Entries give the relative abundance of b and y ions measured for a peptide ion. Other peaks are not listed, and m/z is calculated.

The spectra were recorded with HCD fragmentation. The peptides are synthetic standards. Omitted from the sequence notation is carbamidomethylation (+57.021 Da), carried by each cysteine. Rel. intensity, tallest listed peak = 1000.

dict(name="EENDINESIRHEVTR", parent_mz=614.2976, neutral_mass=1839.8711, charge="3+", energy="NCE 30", masses=[175.119, 259.092, 375.235, 399.222, 455.764, 499.281, 504.278, 563.802, 620.823, 641.337, 677.365, 734.879, 791.900, 856.422], heights=[60, 80, 40, 70, 40, 190, 30, 210, 1000, 30, 500, 370, 660, 60], annotation=["y1", "b2", "y3", "y6^2+", "y7^2+", "y8^2+", "y4", "y9^2+", "y10^2+", "y5", "y11^2+", "y12^2+", "y13^2+", "y14^2+"])

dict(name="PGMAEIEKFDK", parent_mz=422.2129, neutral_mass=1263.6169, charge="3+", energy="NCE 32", masses=[147.113, 155.081, 262.140, 269.155, 286.122, 333.676, 357.159, 390.219, 409.208, 454.740, 486.202, 490.258, 537.303, 555.779, 559.763, 584.289, 599.286, 666.346, 728.328, 779.430, 856.423, 908.472, 979.509], heights=[700, 760, 520, 80, 690, 30, 660, 160, 1000, 90, 960, 360, 670, 140, 50, 310, 130, 870, 50, 580, 30, 390, 600], annotation=["y1", "b2", "y2", "y4^2+", "b3", "y5^2+", "b4", "y6^2+", "y3", "y7^2+", "b5", "y8^2+", "y4", "y9^2+", "b10^2+", "y10^2+", "b6", "y5", "b7", "y6", "b8", "y7", "y8"])

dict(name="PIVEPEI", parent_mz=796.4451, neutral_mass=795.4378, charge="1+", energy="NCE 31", masses=[211.144, 261.145, 310.213, 358.197, 439.255, 487.240, 536.308, 665.350], heights=[730, 120, 580, 1000, 750, 90, 30, 50], annotation=["b2", "y2", "b3", "y3", "b4", "y4", "b5", "b6"])

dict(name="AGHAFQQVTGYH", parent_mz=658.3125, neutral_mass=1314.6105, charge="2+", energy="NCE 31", masses=[156.077, 266.125, 319.140, 337.162, 376.162, 477.209, 484.230, 576.278, 594.283, 612.289, 622.794, 704.336, 740.347, 832.395, 839.416, 940.464, 979.463, 997.485, 1050.500, 1160.548], heights=[1000, 920, 150, 560, 330, 390, 280, 180, 610, 190, 160, 100, 190, 130, 200, 40, 520, 110, 370, 180], annotation=["y1", "b3", "y2", "b4", "y3", "y4", "b5", "y5", "y10^2+", "b6", "y11^2+", "y6", "b7", "y7", "b8", "b9", "y8", "b10", "y9", "b11"])

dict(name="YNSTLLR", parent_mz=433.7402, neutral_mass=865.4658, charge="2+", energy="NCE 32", masses=[175.119, 278.114, 288.203, 365.146, 401.287, 502.335, 589.367, 703.410], heights=[250, 170, 160, 10, 280, 220, 1000, 630], annotation=["y1", "b2", "y2", "b3", "y3", "y4", "y5", "y6"])

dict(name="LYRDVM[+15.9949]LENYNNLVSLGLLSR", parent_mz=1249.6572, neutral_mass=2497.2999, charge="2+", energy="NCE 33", masses=[175.119, 262.151, 277.155, 375.235, 433.256, 545.341, 548.283, 647.351, 658.425, 745.457, 771.356, 794.387, 827.898, 844.525, 957.609, 1036.513, 1185.695, 1348.758, 1462.801, 1591.844, 1704.928], heights=[800, 330, 150, 230, 430, 600, 1000, 260, 320, 730, 130, 150, 180, 250, 210, 180, 430, 230, 750, 380, 230], annotation=["y1", "y2", "b2", "y3", "b3", "y5", "b4", "b5", "y6", "y7", "b12^2+", "b6", "b13^2+", "y8", "y9", "b8", "y11", "y12", "y13", "y14", "y15"])

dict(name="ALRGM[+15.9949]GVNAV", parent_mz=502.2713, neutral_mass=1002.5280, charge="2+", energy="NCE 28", masses=[118.086, 185.128, 189.123, 301.658, 303.166, 341.230, 351.192, 398.251, 408.213, 443.732, 545.286, 602.308, 701.376, 815.419, 819.414, 886.456], heights=[200, 40, 370, 20, 130, 100, 180, 30, 730, 1000, 190, 210, 810, 780, 50, 390], annotation=["y1", "b2", "y2", "b6^2+", "y3", "b3", "b7^2+", "b4", "b8^2+", "b9^2+", "b5", "b6", "b7", "b8", "y8", "b9"])

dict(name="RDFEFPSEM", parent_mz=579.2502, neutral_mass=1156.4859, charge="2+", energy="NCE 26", masses=[150.058, 279.101, 348.161, 366.133, 396.687, 419.204, 440.203, 463.186, 504.725, 548.246, 610.254, 695.315, 879.400, 1008.442], heights=[230, 60, 20, 20, 30, 10, 20, 390, 10, 200, 50, 1000, 260, 410], annotation=["y1", "y2", "b5^2+", "y3", "b6^2+", "b3", "b7^2+", "y4", "b8^2+", "b4", "y5", "b5", "b7", "b8"])

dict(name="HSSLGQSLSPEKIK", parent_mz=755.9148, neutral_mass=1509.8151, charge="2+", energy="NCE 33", masses=[147.113, 225.098, 260.197, 312.130, 388.292, 425.214, 449.225, 482.236, 497.751, 517.334, 543.811, 610.294, 614.387, 626.320, 643.869, 682.862, 687.385, 697.326, 701.419, 810.410, 814.503, 897.442, 901.535, 994.495, 1029.594, 1086.615, 1123.538, 1199.699, 1251.633, 1286.731, 1373.763], heights=[210, 1000, 250, 130, 200, 160, 30, 80, 10, 30, 30, 200, 480, 30, 30, 340, 170, 100, 250, 170, 90, 440, 220, 20, 60, 340, 280, 180, 110, 510, 340], annotation=["y1", "b2", "y2", "b3", "y3", "b4", "b9^2+", "b5", "b10^2+", "y4", "y10^2+", "b6", "y5", "b12^2+", "y12^2+", "b13^2+", "y13^2+", "b7", "y6", "b8", "y7", "b9", "y8", "b10", "y9", "y10", "b11", "y11", "b12", "y12", "y13"])

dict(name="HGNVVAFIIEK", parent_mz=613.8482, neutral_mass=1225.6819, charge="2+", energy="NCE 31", masses=[147.113, 195.088, 276.155, 289.656, 309.131, 363.190, 389.239, 408.199, 419.732, 476.274, 502.324, 507.267, 578.305, 649.392, 720.429, 725.373, 819.497, 838.457, 918.566, 951.541, 1032.609, 1080.584, 1089.630], heights=[400, 620, 510, 80, 210, 200, 390, 320, 170, 20, 170, 250, 470, 140, 250, 950, 300, 1000, 150, 360, 350, 160, 510], annotation=["y1", "b2", "y2", "b6^2+", "b3", "b7^2+", "y3", "b4", "b8^2+", "b9^2+", "y4", "b5", "b6", "y5", "y6", "b7", "y7", "b8", "y8", "b9", "y9", "b10", "y10"])